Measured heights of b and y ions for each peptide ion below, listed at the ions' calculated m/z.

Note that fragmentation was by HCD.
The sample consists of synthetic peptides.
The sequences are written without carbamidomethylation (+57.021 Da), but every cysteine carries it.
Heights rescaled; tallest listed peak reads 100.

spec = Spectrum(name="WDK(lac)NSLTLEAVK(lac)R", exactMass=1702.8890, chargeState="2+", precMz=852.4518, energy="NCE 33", mz=[175.119,302.114,375.235,474.303,502.230,545.341,616.273,674.383,703.305,787.467,816.389,888.515,917.436,1001.599,1088.631,1202.674,1402.790,1517.817,1529.785], h=[42,8,22,14,30,39,4,39,4,47,2,100,1,45,62,68,17,19,3], annotation=["y1","b2","y2","y3","b3","y4","b4","y5","b5","y6","b6","y7","b7","y8","y9","y10","y11","y12","b12"])

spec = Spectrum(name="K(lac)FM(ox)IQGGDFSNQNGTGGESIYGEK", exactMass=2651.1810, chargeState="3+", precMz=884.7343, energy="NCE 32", mz=[147.113,276.155,333.177,348.192,495.227,496.240,606.281,608.311,609.324,670.310,696.356,736.370,825.399,844.382,850.413,882.420,939.442,965.440,1040.490,1097.511,1112.508,1160.513,1211.554], h=[92,7,35,34,63,100,13,35,51,13,38,60,10,7,16,7,30,22,4,37,9,6,40], annotation=["y1","y2","y3","b2","b3","y4","y12(2+)","b4","y5","y13(2+)","y6","b5","y7","y16(2+)","b7","y8","y9","b8","y10","y11","b9","b21(2+)","y12"])

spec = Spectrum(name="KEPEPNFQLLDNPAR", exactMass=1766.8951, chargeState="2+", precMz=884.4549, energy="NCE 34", mz=[175.119,246.156,258.145,343.209,355.198,457.252,484.240,572.279,642.838,685.363,755.886,798.447,926.505,1073.574,1187.617,1284.670,1311.658,1413.712,1510.765,1639.807], h=[36,3,18,19,3,70,15,22,48,27,12,32,24,25,16,100,2,8,41,4], annotation=["y1","y2","b2","y3","b3","y4","b4","y5","y11(2+)","y6","y13(2+)","y7","y8","y9","y10","y11","b11","y12","y13","y14"])